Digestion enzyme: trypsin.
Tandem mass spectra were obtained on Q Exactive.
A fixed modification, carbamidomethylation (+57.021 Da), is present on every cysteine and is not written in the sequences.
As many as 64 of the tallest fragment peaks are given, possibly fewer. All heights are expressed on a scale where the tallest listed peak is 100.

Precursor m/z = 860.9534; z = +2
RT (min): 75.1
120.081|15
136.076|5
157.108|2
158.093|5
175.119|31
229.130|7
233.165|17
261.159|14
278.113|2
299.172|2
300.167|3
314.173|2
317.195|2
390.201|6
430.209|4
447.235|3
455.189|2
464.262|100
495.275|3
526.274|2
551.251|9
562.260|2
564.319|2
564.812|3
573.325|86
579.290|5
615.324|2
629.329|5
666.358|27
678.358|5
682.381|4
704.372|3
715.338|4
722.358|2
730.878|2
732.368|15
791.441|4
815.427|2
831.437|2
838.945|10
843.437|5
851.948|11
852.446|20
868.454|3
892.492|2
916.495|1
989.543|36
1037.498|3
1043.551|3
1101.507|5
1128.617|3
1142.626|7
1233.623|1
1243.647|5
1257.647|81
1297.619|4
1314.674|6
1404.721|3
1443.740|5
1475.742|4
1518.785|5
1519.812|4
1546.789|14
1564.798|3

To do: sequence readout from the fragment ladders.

Precursor (2+) at m/z 860.9534: neutral mass 1719.892 Da.

y series, C-terminal residue first, counted from water plus a proton (19.018):
y1 175.119: +156.101 = R
y3 317.195: +142.076 = perhaps A + A
y4 464.262: +147.067 = F
y5 579.290: +115.028 = D
y6 678.358: +99.068 = V
y7 791.441: +113.083 = L/I
y8 892.492: +101.051 = T
y9 989.543: +97.051 = P
What is left from the last y ion to MH+: 731.36 = residues not identified by this step

With a proton (1.007) as the starting point, the b ladder from the N-terminus reads:
b2 261.159: +260.152 = a gap consistent with F + L/I
b3 390.201: +129.042 = E
b 732.368: +342.167 = a gap consistent with R + W
b 1043.551: +311.183 = residues not identified by this step
b 1142.626: +99.075 = V
b 1257.647: +115.021 = D
b 1404.721: +147.074 = F
b 1475.742: +71.021 = A
b 1546.789: +71.047 = A
The last b ion falls 156.10 short of MH+ minus water, which corresponds to R

Combined: <gap 260.152>E<gap 342.167>PTLVDFAAR. These steps give only the mass of each gap. Mass does not tell L from I, so L stands for either.

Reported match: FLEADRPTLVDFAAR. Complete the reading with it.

FL accounts for the 260.152 gap (calc. 260.152).
ADR accounts for the 342.167 gap (calc. 342.165).
Whole peptide: calculated 1719.894 Da, measured 1719.892.

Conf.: 99%
Labelled peaks: 175.12 = y1, 317.20 = y3, 464.26 = y4, 579.29 = y5, 678.36 = y6, 791.44 = y7, 892.49 = y8, 989.54 = y9, 495.28 = y9²⁺, 573.33 = y10²⁺, 666.36 = y12²⁺, 730.88 = y13²⁺, 261.16 = b2, 390.20 = b3, 732.37 = b6, 1043.55 = b9, 1142.63 = b10, 1257.65 = b11, 629.33 = b11²⁺, 1404.72 = b12, 1475.74 = b13, 1546.79 = b14, 157.11 = y1-H2O, 158.09 = y1-NH3, 229.13 = y2-NH3, 300.17 = y3-NH3, 447.24 = y4-NH3, 562.26 = y5-NH3, 1128.62 = y10-NH3, 564.32 = y10-H2O²⁺, 564.81 = y10-NH3²⁺, 1243.65 = y11-NH3, 1314.67 = y12-NH3, 715.34 = b6-NH3, 233.17 = a2, 704.37 = a6, 851.95 = precursor-H2O²⁺, 852.45 = precursor-NH3²⁺, 314.17 = internal LEA, 120.08 = immonium F